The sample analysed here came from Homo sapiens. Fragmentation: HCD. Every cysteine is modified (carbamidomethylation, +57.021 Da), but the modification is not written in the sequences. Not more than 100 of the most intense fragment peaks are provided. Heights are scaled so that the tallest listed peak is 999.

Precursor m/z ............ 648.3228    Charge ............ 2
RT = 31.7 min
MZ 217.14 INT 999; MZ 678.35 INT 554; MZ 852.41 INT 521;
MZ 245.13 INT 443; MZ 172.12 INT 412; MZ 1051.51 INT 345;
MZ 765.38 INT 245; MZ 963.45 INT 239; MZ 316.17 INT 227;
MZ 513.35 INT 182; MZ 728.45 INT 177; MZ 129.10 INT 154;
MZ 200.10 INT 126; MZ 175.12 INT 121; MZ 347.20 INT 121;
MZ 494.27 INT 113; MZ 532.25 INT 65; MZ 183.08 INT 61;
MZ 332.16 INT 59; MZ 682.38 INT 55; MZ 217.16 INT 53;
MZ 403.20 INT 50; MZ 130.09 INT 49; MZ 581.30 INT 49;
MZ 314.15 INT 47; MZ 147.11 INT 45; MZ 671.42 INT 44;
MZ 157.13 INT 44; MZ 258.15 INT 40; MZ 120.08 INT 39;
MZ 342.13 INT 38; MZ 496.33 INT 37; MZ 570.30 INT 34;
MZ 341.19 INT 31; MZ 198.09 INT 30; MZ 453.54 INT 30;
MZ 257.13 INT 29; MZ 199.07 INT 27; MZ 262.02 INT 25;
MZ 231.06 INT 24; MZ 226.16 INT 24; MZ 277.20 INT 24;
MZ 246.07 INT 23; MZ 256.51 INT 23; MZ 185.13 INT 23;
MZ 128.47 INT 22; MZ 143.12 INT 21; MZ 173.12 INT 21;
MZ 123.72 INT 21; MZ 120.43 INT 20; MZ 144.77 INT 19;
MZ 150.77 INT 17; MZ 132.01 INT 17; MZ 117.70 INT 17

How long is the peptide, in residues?
It contains 12 residues.

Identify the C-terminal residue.
Lysine, symbol K.

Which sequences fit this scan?
MLAQSSPSFAEK (99%)

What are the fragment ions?
217.14 = a2 | 678.35 = y6 | 852.41 = y8 | 245.13 = b2 | 1051.51 = y10 | 765.38 = y7 | 963.45 = y9-NH3 | 316.17 = b3 | 129.10 = y1-H2O | 200.10 = int(AQ) | 347.20 = y3 | 532.25 = int(PSFAE) | 332.16 = int(PSF) | 403.20 = int(PSFA) | 130.09 = y1-NH3 | 581.30 = y5 | 314.15 = int(PSF-H2O) | 147.11 = y1 | 157.13 = int(LA-CO) | 258.15 = y2-H2O | 120.08 = imm(F) | 185.13 = int(LA)

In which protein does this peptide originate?
Integrator complex subunit 4 (INTS4, Q96HW7), residues 400 to 411.

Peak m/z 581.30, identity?
m/z 581.30 represents y5, namely the last 5 residues (SFAEK), charge 1+.

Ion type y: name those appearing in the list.
y1, y3, y5, y6, y7, y8 and y10.

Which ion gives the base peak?
That's a2 at m/z 217.14, in other words the first 2 residues (ML), charge 1+, minus CO.